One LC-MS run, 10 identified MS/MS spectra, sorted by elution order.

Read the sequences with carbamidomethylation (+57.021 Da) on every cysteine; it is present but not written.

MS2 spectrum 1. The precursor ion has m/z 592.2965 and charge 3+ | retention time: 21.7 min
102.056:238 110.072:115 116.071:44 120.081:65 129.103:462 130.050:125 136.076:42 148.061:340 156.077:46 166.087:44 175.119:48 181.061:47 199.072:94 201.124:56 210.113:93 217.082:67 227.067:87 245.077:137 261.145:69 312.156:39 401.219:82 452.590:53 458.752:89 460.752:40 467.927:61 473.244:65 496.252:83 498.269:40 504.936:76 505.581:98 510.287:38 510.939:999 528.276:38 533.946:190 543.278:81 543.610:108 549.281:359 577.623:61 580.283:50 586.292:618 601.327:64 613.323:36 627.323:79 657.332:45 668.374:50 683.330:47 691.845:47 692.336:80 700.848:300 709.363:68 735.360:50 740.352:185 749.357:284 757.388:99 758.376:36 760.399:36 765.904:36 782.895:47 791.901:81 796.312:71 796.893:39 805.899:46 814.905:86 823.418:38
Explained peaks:
- 148.061: y1
- 261.145: y2
- 760.399: y7
- 458.752: y8^2
- 601.327: y10^2
- 709.363: y12^2
- 473.244: y12^3
- 765.904: y13^2
- 510.939: y13^3
- 823.418: y14^2
- 549.281: y14^3
- 245.077: b2
- 700.848: b12^2
- 130.050: y1-H2O
- 657.332: y11-NH3^2
- 757.388: y13-NH3^2
- 814.905: y14-NH3^2
- 227.067: b2-H2O
- 691.845: b12-H2O^2
- 692.336: b12-NH3^2
- 749.357: b13-NH3^2
- 805.899: b14-NH3^2
- 102.056: a1
- 217.082: a2
- 586.292: parent-H2O^3
- 201.124: internal IS
First choice: EDISERERTRAGNLE
Confidence: 99%
Runners-up: -
Modifications: none; Share of listed intensity explained: 60%; Bonds covered: 9 of 14; Cleavage: one end was not made by the enzyme

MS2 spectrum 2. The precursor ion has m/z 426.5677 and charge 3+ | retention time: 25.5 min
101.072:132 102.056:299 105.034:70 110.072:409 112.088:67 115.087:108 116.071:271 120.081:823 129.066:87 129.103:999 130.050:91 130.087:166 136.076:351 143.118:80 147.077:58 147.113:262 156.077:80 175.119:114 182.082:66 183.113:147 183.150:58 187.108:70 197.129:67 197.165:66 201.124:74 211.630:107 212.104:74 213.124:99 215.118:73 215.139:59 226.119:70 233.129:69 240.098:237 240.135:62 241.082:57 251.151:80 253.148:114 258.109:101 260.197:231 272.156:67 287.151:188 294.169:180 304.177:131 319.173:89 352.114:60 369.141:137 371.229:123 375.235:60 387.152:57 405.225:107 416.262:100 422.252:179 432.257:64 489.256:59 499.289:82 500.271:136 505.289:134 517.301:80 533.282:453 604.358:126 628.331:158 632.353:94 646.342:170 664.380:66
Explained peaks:
- 147.113: y1
- 260.197: y2
- 517.301: y4
- 646.342: y5
- 304.177: b2
- 405.225: b3
- 533.282: b4
- 632.353: b5
- 129.103: y1-H2O
- 130.087: y1-NH3
- 371.229: y3-H2O
- 499.289: y4-H2O
- 500.271: y4-NH3
- 628.331: y5-H2O
- 287.151: b2-NH3
- 505.289: a4
- 604.358: a5
- 369.141: internal EQE-H2O
- 387.152: internal EQE
- 101.072: imm Q
- 102.056: imm E
- 112.088: imm R-NH3
- 120.081: imm F
First choice: FRTQVEQELK
Confidence: 99%
Runners-up: -
Modifications: none; Share of listed intensity explained: 54%; Bonds covered: 7 of 9; Cleavage: one end was not made by the enzyme

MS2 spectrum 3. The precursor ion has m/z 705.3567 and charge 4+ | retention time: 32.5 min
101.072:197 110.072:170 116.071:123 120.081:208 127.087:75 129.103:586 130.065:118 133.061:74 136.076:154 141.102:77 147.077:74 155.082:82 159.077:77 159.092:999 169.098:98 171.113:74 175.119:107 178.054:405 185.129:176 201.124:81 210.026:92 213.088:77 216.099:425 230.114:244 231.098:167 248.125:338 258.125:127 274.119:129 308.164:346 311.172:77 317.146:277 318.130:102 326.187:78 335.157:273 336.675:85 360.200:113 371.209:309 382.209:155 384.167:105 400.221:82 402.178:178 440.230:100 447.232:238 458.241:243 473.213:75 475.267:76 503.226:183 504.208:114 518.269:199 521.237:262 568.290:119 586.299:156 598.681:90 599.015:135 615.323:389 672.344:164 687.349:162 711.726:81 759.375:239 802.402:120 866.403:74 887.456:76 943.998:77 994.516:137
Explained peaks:
- 175.119: y1
- 360.200: y3
- 447.232: y4
- 518.269: y5
- 615.323: y6
- 308.164: y6^2
- 672.344: y7
- 336.675: y7^2
- 759.375: y8
- 866.403: y18^2
- 216.099: internal ASG
- 230.114: internal SAA
- 317.146: internal SAAS
- 318.130: internal TTD
- 101.072: imm Q
- 159.092: imm W
First choice: KLNVWSVASTTDNGRAESAASGPASGQR selected as M+1
Confidence: 90%
Runners-up: -
Modifications: none; Share of listed intensity explained: 37%; Bonds covered: 8 of 27

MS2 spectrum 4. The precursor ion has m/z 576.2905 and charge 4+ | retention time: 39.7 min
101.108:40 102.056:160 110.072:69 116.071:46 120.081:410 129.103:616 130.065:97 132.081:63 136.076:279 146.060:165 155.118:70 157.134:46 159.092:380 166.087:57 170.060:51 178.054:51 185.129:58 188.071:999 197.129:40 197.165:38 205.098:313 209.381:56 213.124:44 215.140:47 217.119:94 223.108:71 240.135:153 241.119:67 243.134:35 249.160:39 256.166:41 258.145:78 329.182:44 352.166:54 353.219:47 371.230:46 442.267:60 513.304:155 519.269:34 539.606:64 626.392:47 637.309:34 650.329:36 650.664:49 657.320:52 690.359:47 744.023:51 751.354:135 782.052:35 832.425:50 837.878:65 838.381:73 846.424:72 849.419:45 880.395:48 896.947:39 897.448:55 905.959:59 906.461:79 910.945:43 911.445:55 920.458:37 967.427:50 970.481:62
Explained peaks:
- 205.098: y1
- 352.166: y2
- 637.309: y4
- 751.354: y5
- 880.395: y6
- 967.427: y7
- 837.878: y13^2
- 258.145: b2
- 371.230: b3
- 442.267: b4
- 513.304: b5
- 626.392: b6
- 832.425: b15^2
- 650.329: b17^3
- 240.135: b2-H2O
- 241.119: b2-NH3
- 353.219: b3-H2O
- 213.124: b4-NH3^2
- 101.108: a1
- 256.166: internal LAA
- 102.056: imm E
- 120.081: imm F
- 136.076: imm Y
- 159.092: imm W
- 650.664: b17^3+i
- 838.381: y13^2+i
First choice: KELAALAYRDTTSENREFW selected as M+2
Confidence: 99%
Runners-up: -
Modifications: none; Share of listed intensity explained: 44%; Bonds covered: 11 of 18

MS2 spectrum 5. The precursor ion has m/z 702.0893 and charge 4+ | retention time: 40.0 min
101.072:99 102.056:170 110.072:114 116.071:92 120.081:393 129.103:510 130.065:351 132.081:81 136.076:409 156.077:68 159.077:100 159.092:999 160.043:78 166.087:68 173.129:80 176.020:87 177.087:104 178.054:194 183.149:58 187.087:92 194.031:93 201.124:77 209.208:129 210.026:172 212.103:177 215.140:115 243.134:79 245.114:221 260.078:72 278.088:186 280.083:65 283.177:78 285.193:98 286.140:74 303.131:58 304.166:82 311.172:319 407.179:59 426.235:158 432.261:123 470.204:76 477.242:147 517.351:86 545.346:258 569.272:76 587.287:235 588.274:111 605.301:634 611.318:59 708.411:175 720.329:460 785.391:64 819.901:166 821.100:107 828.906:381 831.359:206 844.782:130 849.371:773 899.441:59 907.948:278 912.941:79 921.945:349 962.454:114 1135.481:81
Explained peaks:
- 177.087: y2
- 477.242: y5
- 605.301: y6
- 720.329: y7
- 849.371: y8
- 962.454: y9
- 285.193: b3
- 432.261: b4
- 545.346: b5
- 708.411: b6
- 785.391: b14^2
- 828.906: b15^2
- 921.945: b16^2
- 159.077: y2-H2O
- 303.131: y4-H2O
- 587.287: y6-H2O
- 588.274: y6-NH3
- 831.359: y8-H2O
- 819.901: b15-H2O^2
- 912.941: b16-H2O^2
- 517.351: a5
- 215.140: internal IE-CO
- 243.134: internal IE
- 304.166: internal GVF
- 101.072: imm Q
- 102.056: imm E
- 120.081: imm F
- 136.076: imm Y
- 159.092: imm W
First choice: KGVFIYPDGSRYEGSWIEDQRSGTG selected as M+1
Confidence: 99%
Runners-up: -
Modifications: none; Share of listed intensity explained: 60%; Bonds covered: 12 of 24

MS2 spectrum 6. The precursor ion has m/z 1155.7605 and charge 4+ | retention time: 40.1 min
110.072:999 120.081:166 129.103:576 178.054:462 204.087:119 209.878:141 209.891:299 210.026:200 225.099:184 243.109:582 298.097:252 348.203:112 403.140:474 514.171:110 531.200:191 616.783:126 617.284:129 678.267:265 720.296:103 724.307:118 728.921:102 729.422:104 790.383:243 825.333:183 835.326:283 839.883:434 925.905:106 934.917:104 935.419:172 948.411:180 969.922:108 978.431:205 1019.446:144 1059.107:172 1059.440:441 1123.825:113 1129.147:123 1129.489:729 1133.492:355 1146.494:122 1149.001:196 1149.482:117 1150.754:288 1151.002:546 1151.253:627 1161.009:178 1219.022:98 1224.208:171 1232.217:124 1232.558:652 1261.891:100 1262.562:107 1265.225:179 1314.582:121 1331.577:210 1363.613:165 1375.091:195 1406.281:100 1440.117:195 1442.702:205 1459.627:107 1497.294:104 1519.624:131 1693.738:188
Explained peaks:
- 243.109: y2
- 403.140: y3
- 531.200: y4
- 678.267: y5
- 825.333: y6
- 839.883: y13^2
- 925.905: y15^2
- 1161.009: y20^2
- 1331.577: y23^2
- 1375.091: y24^2
- 1519.624: y26^2
- 1059.107: y27^3
- 1129.147: y29^3
- 720.296: b6
- 835.326: b7
- 948.411: b8
- 1019.446: b9
- 1133.492: b10
- 1232.558: b11
- 616.783: b11^2
- 1442.702: b13
- 790.383: b14^2
- 934.917: b16^2
- 978.431: b17^2
- 1149.001: b20^2
- 225.099: y2-H2O
- 514.171: y4-NH3
- 969.922: b17-NH3^2
- 1150.754: parent-NH3^4
- 298.097: internal HC
- 348.203: internal PIH
- 724.307: internal PIHCES
- 110.072: imm H
- 120.081: imm F
- 617.284: b11^2+i
- 935.419: b16^2+i
- 1059.440: y27^3+i
- 1129.489: y29^3+i
- 1151.002: parent-NH3^4+i
- 1151.253: parent-NH3^4+2i
First choice: KSESCQDIANVPIHCESPEDQAAAEGDCRPINNVFFQCHS selected as M+3
Confidence: 90%
Runners-up: -
Modifications: only the fixed ones; Share of listed intensity explained: 73%; Bonds covered: 18 of 39

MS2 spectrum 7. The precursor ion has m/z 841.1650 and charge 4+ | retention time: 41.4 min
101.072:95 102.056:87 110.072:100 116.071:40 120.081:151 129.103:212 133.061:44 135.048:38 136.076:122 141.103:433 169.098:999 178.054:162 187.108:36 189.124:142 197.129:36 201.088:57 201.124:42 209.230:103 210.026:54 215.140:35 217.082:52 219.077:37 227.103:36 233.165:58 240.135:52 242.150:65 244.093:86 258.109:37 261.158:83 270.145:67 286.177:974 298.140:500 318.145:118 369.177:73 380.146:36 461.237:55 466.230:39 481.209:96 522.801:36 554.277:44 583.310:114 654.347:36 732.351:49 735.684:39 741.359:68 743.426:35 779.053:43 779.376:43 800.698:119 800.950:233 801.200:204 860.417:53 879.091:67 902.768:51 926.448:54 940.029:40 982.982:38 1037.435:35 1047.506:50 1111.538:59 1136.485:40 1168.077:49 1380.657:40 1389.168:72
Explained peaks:
- 189.124: y2
- 286.177: y3
- 583.310: y6
- 654.347: y7
- 461.237: b9^2
- 554.277: b10^2
- 982.982: b18^2
- 1047.506: b19^2
- 1111.538: b20^2
- 741.359: b20^3
- 1168.077: b21^2
- 779.053: b21^3
- 879.091: b24^3
- 902.768: b25^3
- 1389.168: b26^2
- 926.448: b26^3
- 1380.657: b26-NH3^2
- 240.135: internal AAP
- 244.093: internal DGA
- 258.109: internal EGA
- 298.140: internal PAE
- 369.177: internal APAE
- 466.230: internal PAEPA
- 101.072: imm Q
- 102.056: imm E
- 110.072: imm H
First choice: KREGAGAHNWGTVKDDLEEQLQDGAAPAEPAV selected as M+2
Confidence: 90%
Runners-up: -
Modifications: none; Share of listed intensity explained: 42%; Bonds covered: 11 of 31

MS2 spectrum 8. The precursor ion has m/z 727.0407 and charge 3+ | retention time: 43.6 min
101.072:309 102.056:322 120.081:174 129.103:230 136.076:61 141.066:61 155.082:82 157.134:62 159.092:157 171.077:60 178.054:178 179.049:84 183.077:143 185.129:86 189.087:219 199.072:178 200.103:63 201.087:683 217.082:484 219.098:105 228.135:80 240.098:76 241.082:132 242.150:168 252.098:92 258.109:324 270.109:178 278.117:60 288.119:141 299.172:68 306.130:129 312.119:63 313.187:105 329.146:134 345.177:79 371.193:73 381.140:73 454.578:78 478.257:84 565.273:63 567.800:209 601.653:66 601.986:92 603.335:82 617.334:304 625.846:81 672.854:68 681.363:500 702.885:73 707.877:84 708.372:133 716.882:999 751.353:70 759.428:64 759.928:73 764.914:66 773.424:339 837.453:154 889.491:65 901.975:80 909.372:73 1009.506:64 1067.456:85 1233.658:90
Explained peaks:
- 219.098: y2
- 306.130: y3
- 345.177: b3
- 889.491: b7
- 567.800: b10^2
- 1233.658: b11
- 617.334: b11^2
- 681.363: b12^2
- 716.882: b13^2
- 773.424: b14^2
- 837.453: b15^2
- 901.975: b16^2
- 201.087: y2-H2O
- 288.119: y3-H2O
- 299.172: b5-NH3^2
- 672.854: b12-NH3^2
- 707.877: b13-H2O^2
- 708.372: b13-NH3^2
- 764.914: b14-NH3^2
- 157.134: internal AL-CO
- 185.129: internal AL
- 189.087: internal TD-CO
- 199.072: internal TD-H2O
- 200.103: internal QA
- 217.082: internal TD
- 228.135: internal VQ
- 240.098: internal QE-H2O
- 242.150: internal LQ
- 258.109: internal QE
- 313.187: internal QAL
- 329.146: internal QEA
- 371.193: internal LQE
- 101.072: imm Q
- 102.056: imm E
- 120.081: imm F
First choice: KTDLRFQSSAVQALQEASEA
Confidence: 99%
Runners-up: -
Modifications: none; Share of listed intensity explained: 73%; Bonds covered: 11 of 19; Cleavage: one end was not made by the enzyme

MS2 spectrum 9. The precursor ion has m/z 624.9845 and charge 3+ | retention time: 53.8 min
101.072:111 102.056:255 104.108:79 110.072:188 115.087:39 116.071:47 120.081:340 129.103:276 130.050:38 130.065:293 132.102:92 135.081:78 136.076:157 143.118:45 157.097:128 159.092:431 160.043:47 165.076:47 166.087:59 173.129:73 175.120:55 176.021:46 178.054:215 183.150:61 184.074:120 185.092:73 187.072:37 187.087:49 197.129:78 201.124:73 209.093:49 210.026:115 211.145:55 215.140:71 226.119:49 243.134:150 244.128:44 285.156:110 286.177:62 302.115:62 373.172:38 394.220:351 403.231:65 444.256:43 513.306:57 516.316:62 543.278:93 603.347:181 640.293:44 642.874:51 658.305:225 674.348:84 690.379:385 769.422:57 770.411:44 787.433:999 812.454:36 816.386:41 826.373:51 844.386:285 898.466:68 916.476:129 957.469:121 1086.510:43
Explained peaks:
- 132.102: y1
- 403.231: y3
- 516.316: y4
- 603.347: y5
- 690.379: y6
- 787.433: y7
- 394.220: y7^2
- 916.476: y8
- 244.128: b2
- 373.172: b3
- 187.087: b3^2
- 543.278: b5
- 658.305: b6
- 844.386: b7
- 957.469: b8
- 1086.510: b9
- 769.422: y7-H2O
- 770.411: y7-NH3
- 898.466: y8-H2O
- 226.119: b2-H2O
- 640.293: b6-H2O
- 826.373: b7-H2O
- 816.386: a7
- 157.097: internal PS-CO
- 173.129: internal SL-CO
- 185.092: internal PS
- 187.072: internal EG
- 201.124: internal SL
- 215.140: internal LE-CO
- 243.134: internal LE
- 302.115: internal DW
- 444.256: internal SSLR
- 102.056: imm E
- 159.092: imm W
First choice: KDEGLDWLEPSSLRDL
Confidence: 99%
Runners-up: -
Modifications: none; Share of listed intensity explained: 62%; Bonds covered: 12 of 15; Cleavage: one end was not made by the enzyme

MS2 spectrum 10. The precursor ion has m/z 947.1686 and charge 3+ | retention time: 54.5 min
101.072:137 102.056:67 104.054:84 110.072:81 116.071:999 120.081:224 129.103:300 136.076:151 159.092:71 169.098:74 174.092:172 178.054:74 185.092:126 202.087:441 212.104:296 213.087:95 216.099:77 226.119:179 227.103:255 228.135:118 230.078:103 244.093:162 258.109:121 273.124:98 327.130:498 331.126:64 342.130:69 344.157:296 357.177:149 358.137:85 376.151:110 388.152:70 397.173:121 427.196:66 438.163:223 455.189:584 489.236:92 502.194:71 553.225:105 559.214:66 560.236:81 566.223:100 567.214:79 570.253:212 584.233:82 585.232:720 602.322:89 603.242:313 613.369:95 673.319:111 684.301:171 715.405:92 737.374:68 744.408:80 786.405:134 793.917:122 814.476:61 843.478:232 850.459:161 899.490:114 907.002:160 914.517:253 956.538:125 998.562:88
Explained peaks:
- 116.071: y1
- 570.253: y5
- 129.103: b2^2
- 613.369: b5
- 744.408: b6
- 843.478: b7
- 914.517: b8
- 737.374: b13^2
- 793.917: b14^2
- 850.459: b15^2
- 907.002: b16^2
- 956.538: b17^2
- 226.119: y2-H2O
- 227.103: y2-NH3
- 342.130: y3-NH3
- 455.189: y4-H2O
- 553.225: y5-NH3
- 327.130: internal PND
- 357.177: internal NEI
- 358.137: internal NDQ
- 376.151: internal PDY
- 397.173: internal PSPD
- 489.236: internal PDYL
- 560.236: internal PSPDY
- 602.322: internal PDYLL
- 673.319: internal PSPDYL
- 715.405: internal PDYLLL
- 101.072: imm Q
- 102.056: imm E
- 104.054: imm M
- 136.076: imm Y
First choice: KKNEIMVAPSPDYLLLVVQEPNDQP selected as M+2
Confidence: 99%
Runners-up: -
Modifications: none; Share of listed intensity explained: 54%; Bonds covered: 12 of 24; From protein: Roadblock/LAMTOR2 domain-containing protein (BOX15_Mlig029386g2, A0A267FK86); Taxon: Macrostomum lignano

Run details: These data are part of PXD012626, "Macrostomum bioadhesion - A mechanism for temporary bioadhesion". The sample is from Macrostomum lignano. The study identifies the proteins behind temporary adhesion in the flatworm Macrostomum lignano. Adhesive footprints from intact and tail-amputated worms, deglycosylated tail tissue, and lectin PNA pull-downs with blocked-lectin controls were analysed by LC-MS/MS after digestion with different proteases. Experimental condition: strain: DV1; material: tail tissue; extract: deglycosylated. Protein digestion was performed with Lys-N. Acquired on Q Exactive with HCD.